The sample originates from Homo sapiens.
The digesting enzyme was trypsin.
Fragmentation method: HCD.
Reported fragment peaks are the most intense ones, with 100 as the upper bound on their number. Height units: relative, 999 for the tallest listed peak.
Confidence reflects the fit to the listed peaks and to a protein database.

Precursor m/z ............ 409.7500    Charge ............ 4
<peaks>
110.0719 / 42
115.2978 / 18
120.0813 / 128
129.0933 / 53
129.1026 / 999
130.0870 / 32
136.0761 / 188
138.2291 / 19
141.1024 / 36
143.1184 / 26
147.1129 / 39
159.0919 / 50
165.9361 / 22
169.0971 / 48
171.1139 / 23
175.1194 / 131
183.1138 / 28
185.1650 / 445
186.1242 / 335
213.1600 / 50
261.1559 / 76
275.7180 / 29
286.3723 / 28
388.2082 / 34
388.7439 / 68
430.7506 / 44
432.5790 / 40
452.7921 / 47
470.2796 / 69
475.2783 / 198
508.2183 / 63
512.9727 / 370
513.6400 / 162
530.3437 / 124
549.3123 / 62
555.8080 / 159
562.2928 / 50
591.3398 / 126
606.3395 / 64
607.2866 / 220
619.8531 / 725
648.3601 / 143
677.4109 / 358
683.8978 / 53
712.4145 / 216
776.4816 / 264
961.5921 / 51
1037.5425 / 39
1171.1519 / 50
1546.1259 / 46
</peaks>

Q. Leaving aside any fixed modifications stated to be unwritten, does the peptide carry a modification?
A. None.

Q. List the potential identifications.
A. VLGKGGYGKVFQVRK [very strong]

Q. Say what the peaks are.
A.
mz,ion
129.1026,y1-H2O
619.8531,y11^2
185.1650,a2
512.9727,y14^3
677.4109,y5
186.1242,internal GK
776.4816,y6
712.4145,y13^2
475.2783,y13^3
136.0761,imm. Y
120.0813,imm. F
591.3398,y10^2
530.3437,y4
388.7439,y6^2
683.8978,y12^2
961.5921,y8
213.1600,b2
452.7921,y7^2
430.7506,b9^2
147.1129,y1
130.0870,y1-NH3
143.1184,internal LG-CO
171.1139,internal LG

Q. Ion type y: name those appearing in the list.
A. y1, y4, y5, y6, y7, y8, y10, y11, y12, y13 and y14.

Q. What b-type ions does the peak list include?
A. b2 and b9.